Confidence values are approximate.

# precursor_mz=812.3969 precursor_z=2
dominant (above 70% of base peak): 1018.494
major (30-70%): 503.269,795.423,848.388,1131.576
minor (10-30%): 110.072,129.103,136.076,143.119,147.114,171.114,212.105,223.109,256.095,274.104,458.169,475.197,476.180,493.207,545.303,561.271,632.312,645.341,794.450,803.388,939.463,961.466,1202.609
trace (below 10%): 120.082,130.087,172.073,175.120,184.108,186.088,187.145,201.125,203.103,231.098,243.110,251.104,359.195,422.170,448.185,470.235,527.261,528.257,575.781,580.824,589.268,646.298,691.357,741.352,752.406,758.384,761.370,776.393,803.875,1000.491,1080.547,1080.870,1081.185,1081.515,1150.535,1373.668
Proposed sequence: SYGNAIGLSEEPGAMK
Conf.: 99%
Modifications: none; Share of listed intensity explained: 63%; Cleavages seen: 9 of 15; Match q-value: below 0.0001; Precursor neutral mass: 1622.779 Da; Order not fixed by the main ion series: S1-Y2, G3-N4, S9-E10, P12-M15
Ion assignments: 129.10 y1-H2O | 130.09 y1-NH3 | 136.08 immonium Y | 143.12 IG-CO internal | 147.11 y1 | 171.11 IG internal | 172.07 GN internal | 186.09 NA internal | 201.13 LS internal | 223.11 a2 | 243.11 GNA internal | 251.10 b2 | 422.17 b4 | 475.20 b5-H2O | 476.18 b5-NH3 | 493.21 b5 | 503.27 y5 | 589.27 b6-NH3 | 632.31 y6 | 758.38 b8-H2O | 776.39 b8 | 803.39 parent-H2O(2+) | 803.88 parent-NH3(2+) | 848.39 y8 | 961.47 y9 | 1000.49 y10-H2O | 1018.49 y10 | 1131.58 y11 | 1202.61 y12 | 1373.67 y14

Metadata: The sample: material: cells; genotype: wild type; treatment: electron donor: methanol; dose: 20 mM; medium: sulfate basal medium with cobalt and vitamin B12; time: mid-exponential phase. Protein cleavage by trypsin. Tandem mass spectra were obtained on Orbitrap Exploris 480 by means of HCD fragmentation.